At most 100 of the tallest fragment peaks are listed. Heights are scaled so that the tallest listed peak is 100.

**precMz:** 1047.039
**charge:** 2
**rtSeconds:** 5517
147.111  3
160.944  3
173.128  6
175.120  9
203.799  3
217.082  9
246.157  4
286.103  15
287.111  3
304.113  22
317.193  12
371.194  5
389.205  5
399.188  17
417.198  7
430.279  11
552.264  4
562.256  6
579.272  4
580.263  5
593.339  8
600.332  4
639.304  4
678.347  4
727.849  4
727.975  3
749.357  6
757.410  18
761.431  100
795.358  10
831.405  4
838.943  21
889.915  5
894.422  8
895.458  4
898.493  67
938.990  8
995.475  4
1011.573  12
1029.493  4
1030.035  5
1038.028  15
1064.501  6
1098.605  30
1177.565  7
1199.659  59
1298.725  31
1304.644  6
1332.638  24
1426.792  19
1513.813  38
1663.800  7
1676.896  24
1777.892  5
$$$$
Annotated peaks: 175.120: y1 +R, 246.157: y2 +A, 317.193: y3 +A, 430.279: y4 +I, 593.339: y5 +Y, 761.431: y7 +PA, 898.493: y8 +H, 1011.573: y9 +L, 1098.605: y10 +S, 1199.659: y11 +T, 600.332: y11²⁺, 1298.725: y12 +V, 1426.792: y13 +Q, 1513.813: y14 +S, 757.410: y14²⁺, 1676.896: y15 +Y, 838.943: y15²⁺, 938.990: y17²⁺ +SI, 217.082: b2 +SE, 304.113: b3 +S, 417.198: b4 +I, 580.263: b5 +Y, 795.358: b7 +SQ, 894.422: b8 +V, 995.475: b9 +T, 1332.638: b12 +SLH, 1663.800: b15 +PAY, 286.103: b3-H2O, 399.188: b4-H2O, 562.256: b5-H2O, 1064.501: b10-H2O, 1177.565: b11-H2O, 389.205: a4, 552.264: a5, 1304.644: a12, 1038.028: prec-H2O²⁺
Peptide call: SESIYSQVTSLHPAYIAAR, near certain, 99%
Modifications: none
Elemental formula: C93H145N25O30
Explained intensity: 90%
Bonds covered: 16 of 18
From protein: RNA polymerase-associated protein CTR9 (CTR9, P89105)
Position in protein: 558-576
Taxon: Saccharomyces cerevisiae
Precursor neutral mass: 2092.063 Da
Stretches of unproven order: S1-E2, P13-A14

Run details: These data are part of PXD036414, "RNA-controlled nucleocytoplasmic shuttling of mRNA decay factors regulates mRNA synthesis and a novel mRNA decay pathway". The analysed material came from Saccharomyces cerevisiae. Sample conditions: treatment: anti-FLAG pull-down (bait Xrn1-FLAG); extract: SDS-PAGE in-gel tryptic digest. The digestion used trypsin. Measured on Q Exactive (HCD).